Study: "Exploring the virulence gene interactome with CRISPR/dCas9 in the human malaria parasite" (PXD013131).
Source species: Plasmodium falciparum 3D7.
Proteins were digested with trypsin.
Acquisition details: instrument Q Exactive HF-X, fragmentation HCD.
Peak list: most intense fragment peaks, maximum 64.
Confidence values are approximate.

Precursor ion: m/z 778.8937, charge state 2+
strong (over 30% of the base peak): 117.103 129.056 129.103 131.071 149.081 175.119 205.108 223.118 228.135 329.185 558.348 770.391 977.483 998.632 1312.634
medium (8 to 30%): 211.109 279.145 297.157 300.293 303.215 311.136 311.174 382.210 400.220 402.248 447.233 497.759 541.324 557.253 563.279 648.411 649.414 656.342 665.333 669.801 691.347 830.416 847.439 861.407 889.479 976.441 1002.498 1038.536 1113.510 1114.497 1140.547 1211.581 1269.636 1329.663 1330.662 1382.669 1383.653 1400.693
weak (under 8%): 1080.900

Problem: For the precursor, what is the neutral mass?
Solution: M = (m/z − 1.00728) × 2 = 1555.773 Da.

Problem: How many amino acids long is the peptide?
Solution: Length: 13 residues.

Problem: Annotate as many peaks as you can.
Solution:
mz,ion
175.119,y_1 +R
402.248,y_3 +IN
558.348,y_4 +R
847.439,y_7 +SSD
497.759,y_8^2+ +F
1329.663,y_11 +TAY
665.333,y_11^2+
228.135,b_2 +VQ
329.185,b_3 +T
400.220,b_4 +A
563.279,b_5 +Y
1382.669,b_12
541.324,y_4-NH3
656.342,y_5-NH3
830.416,y_7-NH3
977.483,y_8-NH3
1140.547,y_9-NH3
1211.581,y_10-NH3
1312.634,y_11-NH3
211.109,b_2-NH3
311.174,b_3-H2O
382.210,b_4-H2O
770.391,p-NH3^2+
1330.662,y_11 M+1

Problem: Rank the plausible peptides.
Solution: VQTAYFSSDRINR, very high, 99%